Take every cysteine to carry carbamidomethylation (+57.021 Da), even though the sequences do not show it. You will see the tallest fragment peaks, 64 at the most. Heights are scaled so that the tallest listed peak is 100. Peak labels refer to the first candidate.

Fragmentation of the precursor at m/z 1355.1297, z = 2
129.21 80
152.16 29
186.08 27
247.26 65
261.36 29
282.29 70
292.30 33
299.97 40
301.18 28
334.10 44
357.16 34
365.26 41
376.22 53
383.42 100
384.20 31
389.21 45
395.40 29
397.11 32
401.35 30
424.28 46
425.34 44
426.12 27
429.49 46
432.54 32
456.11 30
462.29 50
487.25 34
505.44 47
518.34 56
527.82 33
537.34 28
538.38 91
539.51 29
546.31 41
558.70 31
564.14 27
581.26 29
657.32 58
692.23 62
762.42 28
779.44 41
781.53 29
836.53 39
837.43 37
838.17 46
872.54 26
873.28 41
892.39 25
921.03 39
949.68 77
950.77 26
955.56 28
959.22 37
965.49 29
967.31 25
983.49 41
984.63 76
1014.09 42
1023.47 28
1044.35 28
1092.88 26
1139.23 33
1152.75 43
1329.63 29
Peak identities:
ion	m/z
y3 +YNK	424.28
y4 +N	538.38
y6 +QL	779.44
y7 +G	836.53
y8 +L	949.68
b2 +KY	292.30
b3 +P	389.21
b6 +DST	692.23
b8 +YQ	983.49
y1-H2O	129.21
y6-NH3	762.42
b4-NH3	487.25
b8-H2O	965.49
a8	955.56
y4 isotope	539.51
y8 isotope	950.77
Assignment: KYPDSTYQPNANYW(+31.99)LGQLNYNK
Chance of being right: 0.35

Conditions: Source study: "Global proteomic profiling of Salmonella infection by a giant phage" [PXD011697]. The sample: organism: Salmonella enterica serovar Typhimurium; material: cells; medium: M9CA medium with glucose. Proteins were proteolysed with trypsin. These spectra were measured on Orbitrap Fusion Lumos. Fragments were measured at unit resolution, so match them within 0.5 m/z.